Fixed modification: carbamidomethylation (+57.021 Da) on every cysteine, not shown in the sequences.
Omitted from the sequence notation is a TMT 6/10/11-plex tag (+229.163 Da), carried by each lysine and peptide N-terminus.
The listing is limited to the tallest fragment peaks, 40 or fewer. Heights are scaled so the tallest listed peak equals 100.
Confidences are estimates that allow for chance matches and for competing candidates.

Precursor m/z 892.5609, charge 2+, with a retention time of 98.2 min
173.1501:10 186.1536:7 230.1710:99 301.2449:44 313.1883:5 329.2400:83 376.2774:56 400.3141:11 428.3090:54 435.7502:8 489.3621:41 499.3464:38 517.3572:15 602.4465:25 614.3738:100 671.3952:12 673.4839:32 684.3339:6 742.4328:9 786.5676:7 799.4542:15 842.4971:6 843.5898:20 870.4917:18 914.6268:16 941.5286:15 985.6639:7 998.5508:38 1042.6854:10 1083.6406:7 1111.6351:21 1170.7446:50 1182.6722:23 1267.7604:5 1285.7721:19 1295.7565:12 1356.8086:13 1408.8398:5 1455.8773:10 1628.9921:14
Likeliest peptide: VVAN[Deamidated]GAGAAGIAIIK, 99%
Modifications: deamidation on N4
Calculated monoisotopic mass: 1783.0973 Da
Error: +5.6 ppm
Intensity explained: 94%
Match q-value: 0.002
Source protein: Malate dehydrogenase (Oxaloacetate-decarboxylating) (NADP(+)) (Dhaf_3085, B8G047)
Protein's organism: Desulfitobacterium hafniense
Precursor neutral mass: 1783.107 Da
Stretches of unproven order: none
Peak identities: 614.3738 (b4); 230.1710 (tag ion); 329.2400 (b1); 376.2774 (y1); 428.3090 (b2); 1170.7446 (y11); 301.2449 (a1); 489.3621 (y2); 998.5508 (b10); 499.3464 (b3); 673.4839 (y4); 602.4465 (y3); 1182.6722 (b12); 1111.6351 (b11); 843.5898 (y6); 1285.7721 (y12); 870.4917 (b8); 914.6268 (y7); 799.4542 (b7); 941.5286 (b9); 1356.8086 (y13); 671.3952 (b5); 1295.7565 (b13); 400.3141 (a2); 1042.6854 (y9); 1455.8773 (y14); 742.4328 (b6); 1083.6406 (a11); 786.5676 (y5); 985.6639 (y8); 842.4971 (a8); 1408.8398 (b14); 1267.7604 (a13); 313.1883 (internal-AAGI)

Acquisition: The sample material stems from Desulfitobacterium hafniense DCB-2. Experimental condition: strain: DCB-2; material: cells; extract: OFF-Gel peptide fraction; fraction: 05. Cleavage enzyme: trypsin. The instrument in this experiment was Orbitrap Fusion Lumos; ions were fragmented by HCD.